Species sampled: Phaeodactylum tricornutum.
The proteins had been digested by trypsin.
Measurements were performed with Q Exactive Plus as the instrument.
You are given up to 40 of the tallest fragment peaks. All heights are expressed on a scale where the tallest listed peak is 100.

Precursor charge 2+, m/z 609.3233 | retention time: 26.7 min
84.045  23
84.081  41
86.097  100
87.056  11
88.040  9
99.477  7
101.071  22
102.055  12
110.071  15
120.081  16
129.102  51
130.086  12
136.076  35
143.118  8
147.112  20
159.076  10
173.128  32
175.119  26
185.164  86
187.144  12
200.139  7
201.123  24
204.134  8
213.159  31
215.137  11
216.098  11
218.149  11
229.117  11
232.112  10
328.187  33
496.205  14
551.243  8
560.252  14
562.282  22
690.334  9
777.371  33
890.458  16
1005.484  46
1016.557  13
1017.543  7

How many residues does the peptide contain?
11 residues long.

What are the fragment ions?
imm. E-H2O (84.045); imm. K-NH3 (84.081); imm. L/I (86.097); imm. D (88.040); imm. Q (101.071); imm. E (102.055); y1-H2O (129.102); y1-NH3 (130.086); y1 (147.112); a2 (185.164); y2-H2O (200.139); y2-NH3 (201.123); b2 (213.159); int(SQ) (216.098); y2 (218.149); int(LD) (229.117); b3 (328.187); y5 (562.282); y6 (690.334); y7 (777.371); y8 (890.458); y9 (1005.484)

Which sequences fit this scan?
VLDLSQSQEAK, high, 99%

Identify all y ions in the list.
y1, y2, y5, y6, y7, y8 and y9.

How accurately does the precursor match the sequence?
The m/z calculates to 609.3222, so the error is +1.7 ppm.

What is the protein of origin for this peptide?
N-methyl transferase (PHATRDRAFT_55013, B7G9S8), residues 198 to 208.